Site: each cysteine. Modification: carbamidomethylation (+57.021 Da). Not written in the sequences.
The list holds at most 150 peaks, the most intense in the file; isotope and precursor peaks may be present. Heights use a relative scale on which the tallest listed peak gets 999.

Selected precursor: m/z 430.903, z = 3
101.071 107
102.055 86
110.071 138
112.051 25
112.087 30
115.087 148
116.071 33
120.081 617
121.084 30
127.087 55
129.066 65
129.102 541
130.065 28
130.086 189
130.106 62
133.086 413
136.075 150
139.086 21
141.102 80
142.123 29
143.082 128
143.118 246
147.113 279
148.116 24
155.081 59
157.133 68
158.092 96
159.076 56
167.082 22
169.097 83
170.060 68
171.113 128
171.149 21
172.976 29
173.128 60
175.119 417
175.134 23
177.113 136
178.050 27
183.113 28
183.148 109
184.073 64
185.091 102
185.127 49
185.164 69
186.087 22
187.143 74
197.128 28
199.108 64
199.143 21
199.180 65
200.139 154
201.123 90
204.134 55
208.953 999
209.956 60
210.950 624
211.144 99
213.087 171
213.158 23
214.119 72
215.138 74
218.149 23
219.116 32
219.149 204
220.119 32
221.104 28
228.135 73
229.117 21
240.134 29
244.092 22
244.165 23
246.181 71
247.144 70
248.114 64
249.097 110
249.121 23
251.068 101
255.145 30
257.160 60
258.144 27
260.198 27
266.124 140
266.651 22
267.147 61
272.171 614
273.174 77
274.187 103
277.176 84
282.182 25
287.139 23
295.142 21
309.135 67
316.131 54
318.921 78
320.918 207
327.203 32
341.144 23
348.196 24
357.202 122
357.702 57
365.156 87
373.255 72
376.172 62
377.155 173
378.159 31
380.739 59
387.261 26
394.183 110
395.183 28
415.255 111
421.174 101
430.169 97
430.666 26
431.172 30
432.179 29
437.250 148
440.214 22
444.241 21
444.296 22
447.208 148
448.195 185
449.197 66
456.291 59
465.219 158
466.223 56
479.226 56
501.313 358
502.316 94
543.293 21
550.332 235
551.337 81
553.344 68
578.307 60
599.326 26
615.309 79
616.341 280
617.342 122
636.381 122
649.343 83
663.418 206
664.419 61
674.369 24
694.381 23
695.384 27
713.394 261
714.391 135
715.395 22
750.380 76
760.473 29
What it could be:
  QHQAIPDGAVVR: very strong
Mods: none
Calculated mass: 1289.6840 Da
Share of listed intensity explained: 27%
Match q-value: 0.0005
Protein: Polyadenylate-binding protein (D9Q98_003894, A0A9D4TQT7)
Residues: 617-628
Precursor neutral mass: 1289.687 Da
Residues the ladder does not order: Q1-H2
Ions assigned:
101.07 → a1
110.07 → Imm-H
112.09 → Imm-R-NH3
158.09 → y1-NH3
175.12 → y1
228.14 → int. GAV
244.09 → int. DGA
248.11 → b2-H2O
249.10 → b2-NH3
257.16 → y2-NH3
266.12 → b2
274.19 → y2
282.18 → int. AIP
327.20 → int. GAVV
341.14 → int. PDGA
348.20 → y7-H2O++
357.20 → y7++
357.70 → y7++ isotope
373.26 → y3
376.17 → b3-H2O
377.16 → b3-NH3
378.16 → b3-NH3 isotope
394.18 → b3
395.18 → b3 isotope
440.21 → int. PDGAV
444.30 → y4
447.21 → b4-H2O
448.20 → b4-NH3
449.20 → b4-NH3 isotope
465.22 → b4
466.22 → b4 isotope
501.31 → y5
502.32 → y5 isotope
578.31 → b5
616.34 → y6
617.34 → y6 isotope
695.38 → y7-H2O
713.39 → y7
714.39 → y7 isotope
715.40 → y7 2nd isotope

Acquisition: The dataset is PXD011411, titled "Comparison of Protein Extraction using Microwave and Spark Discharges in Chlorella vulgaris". Organism(s): Chlorella vulgaris. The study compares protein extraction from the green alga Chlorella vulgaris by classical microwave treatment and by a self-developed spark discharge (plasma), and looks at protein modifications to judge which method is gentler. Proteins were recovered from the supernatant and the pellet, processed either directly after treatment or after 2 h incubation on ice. Recorded for this sample: material: whole cells; treatment: spark discharge; extract: pellet; time: directly processed. Digestion enzyme: trypsin. Instrument: Q Exactive, HCD.